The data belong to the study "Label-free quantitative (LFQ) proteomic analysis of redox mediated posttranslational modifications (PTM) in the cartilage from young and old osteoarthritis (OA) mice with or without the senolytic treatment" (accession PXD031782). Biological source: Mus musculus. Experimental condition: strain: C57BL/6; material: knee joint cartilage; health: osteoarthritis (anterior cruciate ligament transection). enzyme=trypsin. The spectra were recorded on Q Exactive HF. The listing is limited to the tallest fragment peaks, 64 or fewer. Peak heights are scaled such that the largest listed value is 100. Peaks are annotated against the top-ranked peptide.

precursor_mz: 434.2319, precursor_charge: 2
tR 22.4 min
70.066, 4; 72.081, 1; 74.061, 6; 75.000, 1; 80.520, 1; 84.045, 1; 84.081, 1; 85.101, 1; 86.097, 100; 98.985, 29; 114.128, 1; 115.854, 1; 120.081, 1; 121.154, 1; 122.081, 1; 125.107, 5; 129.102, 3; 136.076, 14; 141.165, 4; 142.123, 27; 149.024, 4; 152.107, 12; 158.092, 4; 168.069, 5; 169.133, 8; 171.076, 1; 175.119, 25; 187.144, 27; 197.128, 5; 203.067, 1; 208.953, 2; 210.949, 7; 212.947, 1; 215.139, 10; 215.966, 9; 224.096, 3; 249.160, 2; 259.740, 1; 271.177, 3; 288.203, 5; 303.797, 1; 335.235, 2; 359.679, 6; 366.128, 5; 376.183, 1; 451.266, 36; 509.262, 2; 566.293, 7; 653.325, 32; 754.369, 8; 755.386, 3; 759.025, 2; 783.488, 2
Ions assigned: 74.061 = T immonium, 86.097 = L/I immonium, 136.076 = Y immonium, 158.092 = y1-NH3, 175.119 = y1, 187.144 = a2, 197.128 = b2-H2O, 203.067 = int SD, 215.139 = b2, 271.177 = y2-NH3, 288.203 = y2, 366.128 = int SDY, 451.266 = y3, 566.293 = y4, 653.325 = y5, 754.369 = y6
Sequences that fit:
* LTSDYLR | 0.99
Modifications: none
Calculated mass: 866.4498 Da
Bond coverage: 6 of 6
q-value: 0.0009
Neutral mass: 866.449 Da
Residues the ladder does not order: none